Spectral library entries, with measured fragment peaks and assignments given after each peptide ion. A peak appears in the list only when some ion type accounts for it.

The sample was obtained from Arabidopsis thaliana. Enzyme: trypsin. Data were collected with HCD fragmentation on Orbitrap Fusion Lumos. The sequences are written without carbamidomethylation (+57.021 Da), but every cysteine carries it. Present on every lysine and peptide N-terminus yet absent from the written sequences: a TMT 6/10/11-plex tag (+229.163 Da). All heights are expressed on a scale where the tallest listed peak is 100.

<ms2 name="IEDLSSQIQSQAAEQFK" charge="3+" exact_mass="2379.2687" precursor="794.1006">
<moz>376.277 1002.533 851.485 523.346 230.171 700.410 787.442 780.447 1115.615 922.521 651.404 587.325 984.523 874.474 1137.611 1243.675</moz>
<relInt>100 92 75 66 63 54 50 50 41 40 39 39 32 29 29 23</relInt>
<ion>"y1" "b7" "y5" "y2" "tag ion" "b4" "b5" "y4" "b8" "y6" "y3" "b3" "b7-H2O" "b6" "y8" "b9"</ion>
</ms2>
Certainty: 90%
Next best: IEDLSSQLQSQAAEQFK (5%)

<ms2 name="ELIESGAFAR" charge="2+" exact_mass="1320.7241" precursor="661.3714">
<moz>929.515 359.213 963.527 175.119 230.170 608.316 850.443 858.477 472.297 714.424 120.081 585.381 737.359 652.365 1076.584 331.218 229.129 376.198 158.092 444.303 901.521 1048.588 801.454 840.468</moz>
<relInt>100 84 78 76 73 64 60 54 52 49 44 44 38 34 34 34 29 19 17 15 14 12 11 8</relInt>
<ion>"b7" "b1" "y9" "y1" "tag ion" "y6" "y8" "b6" "b2" "b4" "immonium F" "b3" "y7" "precursor-H2O 2+" "b8" "a1" "y2-NH3" "y3-NH3" "y1-NH3" "a2" "a7" "a8" "b5" "b6-H2O"</ion>
</ms2>
Certainty: 99%

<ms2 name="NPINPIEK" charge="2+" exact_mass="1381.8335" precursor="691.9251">
<moz>344.214 715.456 230.170 1039.635 668.394 829.498 376.276 683.412 554.350 505.319 316.219 441.267 526.356 325.187 1007.572 640.399 682.913 812.473 878.535 942.579 415.254 618.404</moz>
<relInt>100 95 77 73 53 45 37 33 27 27 24 19 14 13 12 7 7 7 7 7 6 5</relInt>
<ion>"b1" "y4" "tag ion" "y7" "b4" "y5" "y1" "precursor-NH3 2+" "b3" "y2" "a1" "b2" "a3" "internal PIN" "b7" "a4" "precursor-H2O 2+" "y5-NH3" "b6" "y6" "y5 2+" "y3"</ion>
</ms2>
Certainty: 99%